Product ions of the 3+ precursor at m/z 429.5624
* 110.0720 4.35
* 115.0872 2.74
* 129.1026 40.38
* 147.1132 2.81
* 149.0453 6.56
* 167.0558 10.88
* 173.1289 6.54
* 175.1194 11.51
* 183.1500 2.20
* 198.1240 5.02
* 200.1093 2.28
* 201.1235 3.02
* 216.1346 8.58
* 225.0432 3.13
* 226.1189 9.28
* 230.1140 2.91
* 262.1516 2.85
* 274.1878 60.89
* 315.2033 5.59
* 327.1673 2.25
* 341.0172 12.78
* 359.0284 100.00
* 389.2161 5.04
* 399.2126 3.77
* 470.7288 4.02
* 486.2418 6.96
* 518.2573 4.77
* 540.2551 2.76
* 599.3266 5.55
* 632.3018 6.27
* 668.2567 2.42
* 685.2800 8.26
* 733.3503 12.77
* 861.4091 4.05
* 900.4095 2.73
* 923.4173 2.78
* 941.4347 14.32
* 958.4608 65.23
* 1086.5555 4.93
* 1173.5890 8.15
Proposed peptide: LSKPQTNEDVR
Match confidence: confident, 99%
Elemental formula: C53H91N17O20
Theoretical neutral mass: 1285.6626 Da
Precursor mass error: +2.1 ppm
Explained intensity: 53%
Backbone bonds with an ion: 10 of 10
From protein: Uncharacterized protein (SMACR_01282, A0A8S8ZXI4)
Residues: 413-423
Organism: Sordaria macrospora
Specificity: one end was not made by the enzyme
Order taken from the database: none
Explained peaks: {"173.1289": "a2", "175.1194": "y1", "198.1240": "internal PQ-CO", "201.1235": "b2", "216.1346": "internal SK", "226.1189": "internal PQ", "230.1140": "internal QT", "274.1878": "y2", "327.1673": "internal PQT", "389.2161": "y3", "470.7288": "y8-H2O^2", "518.2573": "y4", "632.3018": "y5", "685.2800": "internal PQTNED", "733.3503": "y6", "861.4091": "y7", "941.4347": "y8-NH3", "958.4608": "y8", "1086.5555": "y9", "1173.5890": "y10"}

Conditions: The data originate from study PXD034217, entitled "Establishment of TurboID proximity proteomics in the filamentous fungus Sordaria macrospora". The sample originates from Sordaria macrospora. Recorded for this sample: material: mycelium; medium: Sordaria Westergaard's medium with 50 nM biotin and 40 mg/L arginine; time: 4 days growth; treatment: biotin boost 10 µM, 30 min; extract: biotin affinity purification (Strep-Tactin). The digesting enzyme was trypsin. Spectrometer: Q Exactive HF. Multiply charged fragments may be listed at their singly charged m/z, since the data were charge-deconvoluted.